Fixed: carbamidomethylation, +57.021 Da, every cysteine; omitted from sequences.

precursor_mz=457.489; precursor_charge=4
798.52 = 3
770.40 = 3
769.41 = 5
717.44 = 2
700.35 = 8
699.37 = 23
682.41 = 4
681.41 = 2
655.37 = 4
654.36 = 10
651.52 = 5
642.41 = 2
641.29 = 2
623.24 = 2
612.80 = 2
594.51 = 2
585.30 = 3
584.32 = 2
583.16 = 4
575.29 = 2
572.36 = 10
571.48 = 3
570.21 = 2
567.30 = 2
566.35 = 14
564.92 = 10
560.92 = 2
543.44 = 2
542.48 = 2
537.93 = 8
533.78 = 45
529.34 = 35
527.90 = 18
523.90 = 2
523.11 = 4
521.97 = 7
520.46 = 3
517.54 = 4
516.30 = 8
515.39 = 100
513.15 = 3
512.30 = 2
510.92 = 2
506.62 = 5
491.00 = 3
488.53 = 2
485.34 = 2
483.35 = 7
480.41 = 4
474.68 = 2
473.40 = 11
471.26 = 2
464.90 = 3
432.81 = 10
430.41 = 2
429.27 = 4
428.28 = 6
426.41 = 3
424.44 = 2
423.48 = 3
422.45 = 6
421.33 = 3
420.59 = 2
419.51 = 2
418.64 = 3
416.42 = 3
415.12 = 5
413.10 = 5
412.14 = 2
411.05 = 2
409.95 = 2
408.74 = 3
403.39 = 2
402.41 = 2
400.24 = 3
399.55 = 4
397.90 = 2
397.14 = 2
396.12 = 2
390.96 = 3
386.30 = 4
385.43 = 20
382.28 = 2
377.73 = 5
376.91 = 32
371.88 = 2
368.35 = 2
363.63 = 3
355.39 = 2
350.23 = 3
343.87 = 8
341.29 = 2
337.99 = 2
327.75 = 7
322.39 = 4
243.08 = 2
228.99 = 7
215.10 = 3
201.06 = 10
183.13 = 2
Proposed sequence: DLKLDNVM(+15.99)LDAEGHIK (high)
Molecular formula: C78H131N21O27S
Theoretical neutral mass: 1825.9244 Da
Intensity explained: 57%
Bonds covered: 7 of 15
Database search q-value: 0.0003
Protein match: Protein kinase C gamma type (Prkcg, P63318)
Position in protein: 480-495
Taxon: Mus musculus
Residues whose order the peaks leave open: D1-L2, K3-D5, A11-K16
Fragment matches:
654.36 y6
769.41 y7
385.43 y7(2+)
515.39 y9(2+)
343.87 y9(3+)
564.92 y10(2+)
376.91 y10(3+)
533.78 y14(3+)
585.30 b5
699.37 b6
798.52 b7
473.40 b8(2+)
529.34 b9(2+)
566.35 y5-NH3
432.81 y8-H2O(2+)
201.06 a2
567.30 y5-NH3+i
655.37 y6+i
700.35 b6+i
770.40 y7+i

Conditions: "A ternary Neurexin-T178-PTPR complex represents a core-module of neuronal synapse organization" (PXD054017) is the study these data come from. Species listed for the study: Mus musculus and Rattus norvegicus. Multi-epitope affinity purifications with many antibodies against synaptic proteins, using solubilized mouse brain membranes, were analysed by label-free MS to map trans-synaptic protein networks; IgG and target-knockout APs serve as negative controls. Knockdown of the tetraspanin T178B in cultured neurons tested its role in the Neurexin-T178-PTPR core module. Peptides were produced with trypsin as the protease. The technique used to fragment the peptides was CID. Fragments were measured at unit resolution, so match them within 0.5 m/z.